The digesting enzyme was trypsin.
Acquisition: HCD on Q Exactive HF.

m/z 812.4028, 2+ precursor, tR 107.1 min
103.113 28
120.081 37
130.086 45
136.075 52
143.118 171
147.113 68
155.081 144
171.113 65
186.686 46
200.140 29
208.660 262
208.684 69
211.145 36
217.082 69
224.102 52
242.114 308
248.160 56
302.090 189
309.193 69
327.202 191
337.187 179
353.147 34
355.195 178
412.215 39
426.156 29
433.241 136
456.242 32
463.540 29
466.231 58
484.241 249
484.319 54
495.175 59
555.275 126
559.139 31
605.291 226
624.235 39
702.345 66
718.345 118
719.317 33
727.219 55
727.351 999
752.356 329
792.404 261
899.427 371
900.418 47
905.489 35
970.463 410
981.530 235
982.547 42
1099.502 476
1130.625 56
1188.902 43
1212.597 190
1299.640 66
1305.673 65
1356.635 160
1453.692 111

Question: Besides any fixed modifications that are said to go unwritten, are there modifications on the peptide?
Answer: No reportable modification.

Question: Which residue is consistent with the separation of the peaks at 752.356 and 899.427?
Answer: The spacing comes out at 147.071. That corresponds to phenylalanine (F), residue mass 147.068.

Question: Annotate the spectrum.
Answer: 147.113 y(1) +K, 248.160 y(2) +T, 433.241 y(4) +NA, 605.291 y(6) +GD, 752.356 y(7) +F, 899.427 y(8) +F, 970.463 y(9) +A, 1099.502 y(10) +E, 1212.597 y(11) +I, 1299.640 y(12) +S, 1356.635 y(13) +G, 1453.692 y(14) +P, 727.351 y(14)^2+, 171.113 b(2) +GL, 412.215 b(5) +PGS, 130.086 y(1)-17, 718.345 y(14)-18^2+, 143.118 a(2), 155.081 int(PG), 211.145 int(LP), 224.102 int(PGS-18), 242.114 int(PGS), 355.195 int(LPGS), 484.241 int(PGSIE), 555.275 int(PGSIEA), 120.081 F immonium

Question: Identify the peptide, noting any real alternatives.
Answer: GLPGSIEAFFGDNATK
Estimated probability: 99%
Other contenders: none

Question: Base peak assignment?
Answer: Ion: y(14)^2+. m/z: 727.351. Corresponds to the last 14 residues (PGSIEAFFGDNATK), charge 2+.